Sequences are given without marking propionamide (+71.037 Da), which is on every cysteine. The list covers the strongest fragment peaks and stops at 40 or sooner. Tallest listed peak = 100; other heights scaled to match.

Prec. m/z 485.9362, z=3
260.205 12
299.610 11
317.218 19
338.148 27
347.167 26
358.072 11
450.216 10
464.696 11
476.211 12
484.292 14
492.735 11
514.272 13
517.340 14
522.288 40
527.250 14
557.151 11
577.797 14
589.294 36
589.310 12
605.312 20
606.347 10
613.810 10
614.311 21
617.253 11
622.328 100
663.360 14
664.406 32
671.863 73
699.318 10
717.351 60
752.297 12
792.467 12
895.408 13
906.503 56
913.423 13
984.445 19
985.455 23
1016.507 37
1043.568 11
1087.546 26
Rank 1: IVAEHNQFSLGIK
ID confidence: almost certain
Modified residues: none
Molecular formula: C66H106N18O19
Theoretical neutral mass: 1454.7882 Da
Precursor error: -1.0 ppm
Protein: Nesprin-1 (SYNE1, Q8NF91)
Residues: 3278-3290
Neutral mass: 1454.787 Da
Residues whose order the peaks leave open: A3-E4, S9-L10, G11-K13
Labelled peaks:
260.205 12 ?
299.610 11 ?
317.218 19 y3
338.148 27 internal-AEH
347.167 26 ?
358.072 11 ?
450.216 10 ?
464.696 11 ?
476.211 12 ?
484.292 14 ?
492.735 11 ?
514.272 13 ?
517.340 14 y5
522.288 40 y9 2+
527.250 14 ?
557.151 11 ?
577.797 14 ?
589.294 36 ?
589.310 12 ?
605.312 20 ?
606.347 10 ?
613.810 10 y11-NH3 2+
614.311 21 ?
617.253 11 ?
622.328 100 y11 2+
663.360 14 ?
664.406 32 y6
671.863 73 y12 2+
699.318 10 ?
717.351 60 ?
752.297 12 ?
792.467 12 y7
895.408 13 ?
906.503 56 y8
913.423 13 ?
984.445 19 ?
985.455 23 ?
1016.507 37 ?
1043.568 11 y9
1087.546 26 ?

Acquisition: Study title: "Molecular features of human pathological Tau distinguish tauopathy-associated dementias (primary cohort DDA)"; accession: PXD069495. Organism(s): Homo sapiens. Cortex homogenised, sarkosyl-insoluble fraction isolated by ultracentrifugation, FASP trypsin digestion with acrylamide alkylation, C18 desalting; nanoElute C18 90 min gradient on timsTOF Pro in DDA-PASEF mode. Recorded for this sample: material: cerebral cortex; clinical group: chronic traumatic encephalopathy; extract: sarkosyl-insoluble fraction. Proteins were proteolysed with trypsin. The measurements were made on timsTOF Pro.